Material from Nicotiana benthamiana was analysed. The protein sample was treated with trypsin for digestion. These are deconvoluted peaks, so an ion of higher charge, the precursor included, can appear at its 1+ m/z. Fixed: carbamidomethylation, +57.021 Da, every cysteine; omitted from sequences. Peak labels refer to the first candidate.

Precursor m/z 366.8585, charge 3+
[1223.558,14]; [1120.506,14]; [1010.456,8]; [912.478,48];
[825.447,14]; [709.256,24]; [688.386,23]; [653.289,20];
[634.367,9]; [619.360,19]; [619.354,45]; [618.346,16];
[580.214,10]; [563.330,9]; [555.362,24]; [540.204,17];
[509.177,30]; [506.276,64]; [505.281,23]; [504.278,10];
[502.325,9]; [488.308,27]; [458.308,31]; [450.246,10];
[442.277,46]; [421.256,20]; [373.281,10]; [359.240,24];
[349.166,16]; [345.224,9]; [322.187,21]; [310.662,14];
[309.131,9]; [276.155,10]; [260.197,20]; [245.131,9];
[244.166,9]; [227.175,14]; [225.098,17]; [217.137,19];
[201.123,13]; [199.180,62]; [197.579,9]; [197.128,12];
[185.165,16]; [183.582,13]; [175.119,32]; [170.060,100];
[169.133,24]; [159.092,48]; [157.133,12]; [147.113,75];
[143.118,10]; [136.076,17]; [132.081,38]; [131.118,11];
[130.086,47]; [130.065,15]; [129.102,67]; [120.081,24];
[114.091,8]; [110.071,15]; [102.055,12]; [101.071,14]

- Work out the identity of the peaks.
  102.06 (imm. E), 110.07 (imm. H), 129.10 (y1-H2O+), 130.09 (y1-NH3+), 147.11 (y1+), 159.09 (imm. W), 260.20 (y2+), 373.28 (y3+), 502.33 (y4+), 688.39 (y6+), 825.45 (y7+), 912.48 (y8+)

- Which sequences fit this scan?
  WSHDAELIK (confidence 0.99)

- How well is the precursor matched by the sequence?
  The expected m/z is 366.8575, making the error +2.8 ppm.

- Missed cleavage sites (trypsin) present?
  None were missed.